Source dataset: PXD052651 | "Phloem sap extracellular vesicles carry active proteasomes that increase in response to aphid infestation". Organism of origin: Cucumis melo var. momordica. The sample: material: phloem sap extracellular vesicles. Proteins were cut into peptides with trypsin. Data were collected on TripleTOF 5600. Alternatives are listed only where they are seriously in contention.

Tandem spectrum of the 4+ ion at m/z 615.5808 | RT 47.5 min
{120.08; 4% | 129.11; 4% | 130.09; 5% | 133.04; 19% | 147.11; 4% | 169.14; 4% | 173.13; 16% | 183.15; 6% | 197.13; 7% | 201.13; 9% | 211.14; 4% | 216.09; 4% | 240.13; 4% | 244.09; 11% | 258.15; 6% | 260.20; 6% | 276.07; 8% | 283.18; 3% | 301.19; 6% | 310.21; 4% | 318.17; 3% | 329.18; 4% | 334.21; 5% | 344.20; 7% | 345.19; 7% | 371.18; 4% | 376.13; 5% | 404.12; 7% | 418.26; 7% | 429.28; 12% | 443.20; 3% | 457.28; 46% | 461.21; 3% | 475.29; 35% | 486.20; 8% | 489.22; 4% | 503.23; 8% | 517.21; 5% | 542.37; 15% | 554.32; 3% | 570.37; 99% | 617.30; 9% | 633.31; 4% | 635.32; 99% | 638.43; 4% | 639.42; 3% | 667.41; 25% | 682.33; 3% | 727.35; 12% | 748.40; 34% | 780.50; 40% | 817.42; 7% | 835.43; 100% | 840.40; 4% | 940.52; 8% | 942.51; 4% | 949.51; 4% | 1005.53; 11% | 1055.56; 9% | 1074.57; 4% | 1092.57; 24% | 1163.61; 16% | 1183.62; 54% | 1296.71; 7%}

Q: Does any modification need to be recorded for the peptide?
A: Reportable modification: yes; carbamidomethylation on C8 and carbamidomethylation on C18.

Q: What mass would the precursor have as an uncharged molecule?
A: 2458.294 Da, where the mass equals 4 times (m/z − 1.00728).

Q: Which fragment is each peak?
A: imm. F (120.08), imm. C(cam) (133.04), y1+ (147.11), a2+ (183.15), int(PV) (197.13), y4-NH3++ (201.13), b2+ (211.14), int(DQ) (244.09), y2+ (260.20), int(C(+57.02)D) (276.07), b3+ (310.21), y6++ (318.17), int(LASG) (329.18), int(PVF) (344.20), int(PLC(+57.02)) (371.18), int(C(+57.02)GGT) (376.13), int(C(+57.02)DQ) (404.12), y4+ (418.26), a4+ (429.28), b4+ (457.28), y5+ (475.29), int(PLC(+57.02)D) (486.20), int(LC(+57.02)DQ) (517.21), a5+ (542.37), b5+ (570.37), y6-H2O+ (617.30), y6+ (635.32), a6+ (639.42), b6+ (667.41), int(PLC(+57.02)DQL) (727.35), y7+ (748.40), b7+ (780.50), y8-H2O+ (817.42), y8+ (835.43), y16++ (840.40), b8+ (940.52), y10+ (1005.53), b9+ (1055.56), y11-H2O+ (1074.57), y11+ (1092.57), y12+ (1163.61), b10+ (1183.62), b11+ (1296.71)

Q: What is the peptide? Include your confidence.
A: LPVFLPLC(+57.02)DQLASGISLC(+57.02)GGTIK - very high

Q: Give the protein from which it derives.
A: Dimeric phloem specific lectin PP2 (E5676_scaffold302G00020, A0A5D3CK31), residues 36 to 58.

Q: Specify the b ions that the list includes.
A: b2, b3, b4, b5, b6, b7, b8, b9, b10 and b11.